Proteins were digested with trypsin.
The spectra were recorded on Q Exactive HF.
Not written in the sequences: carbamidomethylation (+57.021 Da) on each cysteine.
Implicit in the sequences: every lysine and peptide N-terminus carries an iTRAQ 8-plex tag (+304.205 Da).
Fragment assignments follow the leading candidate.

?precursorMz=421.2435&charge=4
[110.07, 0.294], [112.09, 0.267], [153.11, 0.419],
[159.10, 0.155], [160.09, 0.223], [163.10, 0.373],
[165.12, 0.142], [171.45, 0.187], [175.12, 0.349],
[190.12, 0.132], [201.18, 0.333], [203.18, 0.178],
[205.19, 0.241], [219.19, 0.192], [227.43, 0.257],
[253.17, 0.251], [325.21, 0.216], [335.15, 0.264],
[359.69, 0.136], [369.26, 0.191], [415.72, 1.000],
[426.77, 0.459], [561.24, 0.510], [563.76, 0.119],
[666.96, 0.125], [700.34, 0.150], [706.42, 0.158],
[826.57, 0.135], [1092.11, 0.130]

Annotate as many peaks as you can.
112.09  imm R-NH3
175.12  y1
335.15  y2
369.26  b1++
415.72  y6++
426.77  b2++
561.24  y4

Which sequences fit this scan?
KDIRPECR 98%

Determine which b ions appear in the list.
b1 and b2.